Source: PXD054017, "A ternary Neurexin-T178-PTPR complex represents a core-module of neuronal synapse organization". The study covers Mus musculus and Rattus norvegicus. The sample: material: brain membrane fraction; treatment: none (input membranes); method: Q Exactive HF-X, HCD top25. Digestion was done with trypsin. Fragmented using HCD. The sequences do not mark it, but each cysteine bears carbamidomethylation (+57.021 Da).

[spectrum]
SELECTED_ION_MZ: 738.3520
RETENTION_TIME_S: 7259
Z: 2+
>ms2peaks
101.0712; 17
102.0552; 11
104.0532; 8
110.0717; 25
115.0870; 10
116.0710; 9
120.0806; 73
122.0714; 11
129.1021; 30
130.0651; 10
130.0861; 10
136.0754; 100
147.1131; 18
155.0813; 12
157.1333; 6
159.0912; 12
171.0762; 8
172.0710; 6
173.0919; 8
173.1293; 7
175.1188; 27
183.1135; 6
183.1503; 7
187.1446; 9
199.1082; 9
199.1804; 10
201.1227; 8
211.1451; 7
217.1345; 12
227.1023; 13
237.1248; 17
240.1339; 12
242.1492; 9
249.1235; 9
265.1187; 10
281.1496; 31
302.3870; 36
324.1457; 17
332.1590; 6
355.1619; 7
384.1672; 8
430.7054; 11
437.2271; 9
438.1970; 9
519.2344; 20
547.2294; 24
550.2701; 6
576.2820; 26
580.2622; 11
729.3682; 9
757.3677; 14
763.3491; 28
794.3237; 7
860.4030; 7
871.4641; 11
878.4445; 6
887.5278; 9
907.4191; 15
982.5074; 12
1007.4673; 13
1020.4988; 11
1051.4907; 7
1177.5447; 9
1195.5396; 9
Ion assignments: 110.0717 imm H, 120.0806 imm F, 136.0754 imm Y, 159.0912 imm W, 281.1496 y2, 324.1457 b2, 332.1590 internal PFS, 430.7054 b8++, 437.2271 b3, 763.3491 b7, 860.4030 b8, 1007.4673 b9, 1177.5447 b11-H2O, 1195.5396 b11
Proposed peptide: WHLGPGDPFSTYV
How sure: 0.99
PTMs: none; Precursor error: +0.9 ppm; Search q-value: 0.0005; Measured neutral mass: 1474.689 Da; Residues whose order the peaks leave open: W1-H2, G4-D7, S10-T11, Y12-V13